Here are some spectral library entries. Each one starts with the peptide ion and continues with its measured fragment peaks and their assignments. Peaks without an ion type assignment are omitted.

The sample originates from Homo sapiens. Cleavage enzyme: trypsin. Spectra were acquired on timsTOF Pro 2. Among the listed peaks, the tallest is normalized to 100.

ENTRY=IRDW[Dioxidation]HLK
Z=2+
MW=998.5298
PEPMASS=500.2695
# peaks
m/z = 270.195 abundance = 4 label = b2
m/z = 385.220 abundance = 14 label = b3
m/z = 397.254 abundance = 27 label = y3
m/z = 585.270 abundance = 16 label = b4-H2O
m/z = 603.289 abundance = 100 label = b4
m/z = 722.336 abundance = 22 label = b5-H2O
m/z = 730.350 abundance = 4 label = y5
m/z = 740.347 abundance = 79 label = b5
m/z = 825.438 abundance = 12 label = a6
m/z = 853.427 abundance = 11 label = b6
m/z = 999.532 abundance = 39 label = precursor
END
Estimated probability: 90%